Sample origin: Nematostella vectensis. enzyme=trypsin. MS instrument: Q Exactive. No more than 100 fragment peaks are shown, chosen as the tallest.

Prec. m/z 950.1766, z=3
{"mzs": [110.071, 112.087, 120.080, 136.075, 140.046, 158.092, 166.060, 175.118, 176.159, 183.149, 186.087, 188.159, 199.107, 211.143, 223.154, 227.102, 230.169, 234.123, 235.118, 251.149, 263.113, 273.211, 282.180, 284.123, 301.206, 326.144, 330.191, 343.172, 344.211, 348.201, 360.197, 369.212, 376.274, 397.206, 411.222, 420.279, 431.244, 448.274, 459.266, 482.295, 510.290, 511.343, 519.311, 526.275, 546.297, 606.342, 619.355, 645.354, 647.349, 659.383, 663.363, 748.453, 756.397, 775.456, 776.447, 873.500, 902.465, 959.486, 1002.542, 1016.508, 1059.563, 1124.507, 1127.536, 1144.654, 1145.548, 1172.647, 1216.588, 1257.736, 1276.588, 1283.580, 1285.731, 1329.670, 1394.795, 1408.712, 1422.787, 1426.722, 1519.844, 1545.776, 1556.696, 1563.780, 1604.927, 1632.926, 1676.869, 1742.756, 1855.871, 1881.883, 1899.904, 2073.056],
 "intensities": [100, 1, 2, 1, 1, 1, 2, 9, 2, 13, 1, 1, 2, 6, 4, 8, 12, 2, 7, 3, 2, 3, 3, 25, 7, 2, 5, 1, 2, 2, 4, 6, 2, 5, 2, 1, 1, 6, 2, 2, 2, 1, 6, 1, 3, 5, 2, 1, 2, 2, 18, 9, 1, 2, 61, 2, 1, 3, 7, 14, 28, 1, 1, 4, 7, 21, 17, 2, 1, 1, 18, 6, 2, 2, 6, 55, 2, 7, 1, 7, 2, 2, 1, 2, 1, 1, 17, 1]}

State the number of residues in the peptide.
It contains 26 residues.

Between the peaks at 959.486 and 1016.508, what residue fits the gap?
The gap amounts to 57.022; the matching residue is glycine (G) at residue mass 57.021.

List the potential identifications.
[TMT6plex]-AFASGLPEGLLHPIAEGGENLSVGQR (prob. 99%)

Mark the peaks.
* 110.071 = imm H
* 776.447 = b(6)
* 1426.722 = y(14)
* 1059.563 = b(9)
* 284.123 = int(PEG)
* 1172.647 = b(10)
* 663.363 = b(5)
* 1285.731 = b(11)
* 1216.588 = y(12)
* 1016.508 = y(10)
* 183.149 = int(LP-CO)
* 230.169 = tag ion
* 175.118 = y(1)
* 748.453 = a(6)
* 227.102 = int(PE)
* 1545.776 = y(15)-H2O
* 1002.542 = b(8)
* 301.206 = b(1)
* 1145.548 = y(11)
* 235.118 = int(HP)
* 1563.780 = y(15)
* 519.311 = b(3)
* 1422.787 = b(12)
* 211.143 = int(LP)
* 448.274 = b(2)
* 1329.670 = y(13)
* 606.342 = b(4)
* 397.206 = int(GLPE)
* 330.191 = y(6)^2
* 223.154 = int(LH-CO)
* 1144.654 = a(10)
* 360.197 = y(3)
* 251.149 = int(LH)
* 546.297 = y(5)
* 282.180 = int(PIA)
* 273.211 = a(1)
* 959.486 = y(9)
* 1408.712 = y(14)-H2O
* 647.349 = int(PEGLLH)
* 1394.795 = a(12)
* 199.107 = int(PE-CO)
* 120.080 = imm F
* 510.290 = int(PEGLL)
* 873.500 = b(7)
* 1257.736 = a(11)
* 459.266 = y(4)
* 1519.844 = b(13)
* 411.222 = int(PIAE)
* 348.201 = int(LHP)
* 1604.927 = a(14)
* 1632.926 = b(14)
* 659.383 = y(6)
* 2073.056 = y(20)
* 343.172 = y(3)-NH3
* 158.092 = y(1)-NH3
* 420.279 = a(2)
* 112.087 = imm R-NH3
* 902.465 = y(8)
* 645.354 = b(5)-H2O
* 1127.536 = y(11)-H2O
* 756.397 = y(7)-NH3
* 186.087 = int(GQ)
* 1676.869 = y(16)

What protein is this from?
ABC-type glutathione-S-conjugate transporter (NEMVEDRAFT_v1g190171, A7SII0), residues 1101 to 1126 (shared; other genes: 2).

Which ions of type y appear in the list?
y1, y3, y4, y5, y6, y8, y9, y10, y11, y12, y13, y14, y15, y16 and y20.

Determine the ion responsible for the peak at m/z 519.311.
m/z 519.311 is assigned as b(3), that is, the first 3 residues (AFA), charge 1+.